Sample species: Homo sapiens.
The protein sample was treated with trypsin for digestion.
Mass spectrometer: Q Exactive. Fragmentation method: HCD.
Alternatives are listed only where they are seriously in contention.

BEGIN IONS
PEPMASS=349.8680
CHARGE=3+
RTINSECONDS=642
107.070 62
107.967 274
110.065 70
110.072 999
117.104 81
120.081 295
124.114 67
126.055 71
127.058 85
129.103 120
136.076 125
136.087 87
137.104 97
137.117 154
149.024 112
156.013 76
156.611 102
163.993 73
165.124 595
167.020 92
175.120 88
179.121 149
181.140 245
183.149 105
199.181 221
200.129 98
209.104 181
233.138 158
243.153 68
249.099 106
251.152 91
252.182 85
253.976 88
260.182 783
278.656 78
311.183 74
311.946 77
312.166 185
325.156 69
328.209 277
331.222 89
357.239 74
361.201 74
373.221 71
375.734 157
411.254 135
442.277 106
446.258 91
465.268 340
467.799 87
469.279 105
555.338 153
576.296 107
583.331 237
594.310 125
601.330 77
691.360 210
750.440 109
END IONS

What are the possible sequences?
1. R(+6.02)PPPEHFR(+6.02) (confidence 0.99)

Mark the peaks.
imm. H	110.07
imm. F	120.08
b3++	179.12
y1	181.14
y3++	233.14
b2-NH3	243.15
b2	260.18
y2-NH3	311.18
y2	328.21
b3	357.24
y3	465.27
a5	555.34
y4-H2O	576.30
b5	583.33
y4	594.31
y5	691.36

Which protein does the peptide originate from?
RNA-binding protein 12B (RBM12B, Q8IXT5), residues 733 to 740.

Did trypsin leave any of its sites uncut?
No.